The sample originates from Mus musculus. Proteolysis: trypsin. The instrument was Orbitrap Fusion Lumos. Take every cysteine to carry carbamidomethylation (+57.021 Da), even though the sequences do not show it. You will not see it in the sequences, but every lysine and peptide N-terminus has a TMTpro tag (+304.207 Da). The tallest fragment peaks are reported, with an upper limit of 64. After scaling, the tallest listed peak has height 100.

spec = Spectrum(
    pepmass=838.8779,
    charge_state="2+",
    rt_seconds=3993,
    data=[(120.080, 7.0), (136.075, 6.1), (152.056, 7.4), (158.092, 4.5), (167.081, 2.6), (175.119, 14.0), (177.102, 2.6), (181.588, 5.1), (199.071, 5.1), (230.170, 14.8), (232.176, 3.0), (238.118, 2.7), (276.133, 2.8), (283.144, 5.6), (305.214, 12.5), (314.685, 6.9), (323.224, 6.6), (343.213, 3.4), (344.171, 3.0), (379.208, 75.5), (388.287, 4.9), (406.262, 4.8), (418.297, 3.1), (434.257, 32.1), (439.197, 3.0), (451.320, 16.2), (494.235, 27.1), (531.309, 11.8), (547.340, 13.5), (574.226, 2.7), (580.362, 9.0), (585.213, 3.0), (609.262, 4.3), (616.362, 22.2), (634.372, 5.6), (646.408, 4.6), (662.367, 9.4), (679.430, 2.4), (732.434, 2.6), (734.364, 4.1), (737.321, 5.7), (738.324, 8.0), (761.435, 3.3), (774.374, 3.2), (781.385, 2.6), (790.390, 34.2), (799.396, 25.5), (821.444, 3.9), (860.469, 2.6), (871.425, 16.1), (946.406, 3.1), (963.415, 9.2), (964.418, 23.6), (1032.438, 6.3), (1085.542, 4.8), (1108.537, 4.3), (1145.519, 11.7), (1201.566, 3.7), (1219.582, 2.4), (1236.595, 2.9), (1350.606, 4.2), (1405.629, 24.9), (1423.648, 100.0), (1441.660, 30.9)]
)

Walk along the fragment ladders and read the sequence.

A neutral mass of 1675.741 Da follows from the precursor at m/z 838.8779 with charge 2+.

Reading from the C-terminal end, the y series starts at water plus a proton (19.018):
y1 175.119: +156.101 = R
y3 379.208: +204.089 = a gap (could be F + G, in either order)
y4 494.235: +115.027 = D
y5 609.262: +115.027 = D
y6 737.321: +128.059 = Q
y8 963.415: +226.094 = a gap (could be E + P, in either order)
Subtract the last y ion from the whole peptide (MH+): 713.33 = a gap (residues unknown)

For the b series, read from the N-terminus and start from a proton (1.007):
b1 434.257: +433.250 = E with the terminal +304.21
b2 547.340: +113.083 = L/I

From b 547.340, y 963.415 and the neutral mass: 167.00 = S(+79.97)

Combined: ELS(+79.97){226.094}QDD{204.089}R. These steps give only the mass of each gap. Each L may be isoleucine.

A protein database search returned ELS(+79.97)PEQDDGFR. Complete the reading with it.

Gap 226.094 -> PE (226.095)
Gap 204.089 -> GF (204.090)
Whole peptide: calculated 1675.742 Da, measured 1675.741.

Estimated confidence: 99%
Matched peaks:
379.208	y3
434.257	b1
494.235	y4
616.362	b3-H3PO4
175.119	y1
547.340	b2
305.214	cleaved tag
1145.519	y10-H3PO4
963.415	y8
120.080	immonium F
1032.438	y9-H3PO4
737.321	y6
406.262	a1
1085.542	b7-H3PO4
158.092	y1-NH3
609.262	y5
585.213	internal PEQDD